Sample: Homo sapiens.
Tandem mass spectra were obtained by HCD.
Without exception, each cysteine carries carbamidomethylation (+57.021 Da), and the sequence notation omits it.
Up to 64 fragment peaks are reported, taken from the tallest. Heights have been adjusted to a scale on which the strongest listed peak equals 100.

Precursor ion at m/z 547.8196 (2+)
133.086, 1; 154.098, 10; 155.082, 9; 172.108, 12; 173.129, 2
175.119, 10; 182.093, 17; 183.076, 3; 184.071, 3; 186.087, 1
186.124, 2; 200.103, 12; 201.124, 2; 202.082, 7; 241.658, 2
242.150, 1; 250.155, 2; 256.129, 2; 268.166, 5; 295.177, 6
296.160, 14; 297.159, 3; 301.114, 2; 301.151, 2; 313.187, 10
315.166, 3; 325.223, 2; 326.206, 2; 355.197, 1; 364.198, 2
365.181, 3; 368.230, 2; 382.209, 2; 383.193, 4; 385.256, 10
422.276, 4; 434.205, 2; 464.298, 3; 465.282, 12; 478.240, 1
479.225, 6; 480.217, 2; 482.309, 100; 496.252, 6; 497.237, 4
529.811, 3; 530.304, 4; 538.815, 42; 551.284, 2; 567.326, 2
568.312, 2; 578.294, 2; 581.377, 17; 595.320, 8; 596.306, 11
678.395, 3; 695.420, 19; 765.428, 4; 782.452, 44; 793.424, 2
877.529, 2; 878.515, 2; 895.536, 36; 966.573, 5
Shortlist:
  QALSNVPPLR [99%]
Monoisotopic mass: 1093.6244 Da | Mass error: +0.2 ppm | Matched intensity: 85% | Bond coverage: 8 of 9 | Observed mass: 1093.625 Da | Residues whose order the peaks leave open: P8-L9
Explained peaks: 172.11 a2 | 173.13 internal LS-CO | 175.12 y1 | 182.09 b2-H2O | 183.08 b2-NH3 | 184.07 internal SN-H2O | 200.10 b2 | 201.12 internal LS | 202.08 internal SN | 295.18 b3-H2O | 296.16 b3-NH3 | 301.15 internal SNV | 313.19 b3 | 315.17 internal LSN | 368.23 y3-NH3 | 382.21 b4-H2O | 383.19 b4-NH3 | 385.26 y3 | 464.30 y4-H2O | 465.28 y4-NH3 | 482.31 y4 | 496.25 b5-H2O | 497.24 b5-NH3 | 538.82 parent-H2O 2+ | 581.38 y5 | 595.32 b6-H2O | 596.31 b6-NH3 | 678.40 y6-NH3 | 695.42 y6 | 765.43 y7-NH3 | 782.45 y7 | 877.53 y8-H2O | 878.52 y8-NH3 | 895.54 y8 | 966.57 y9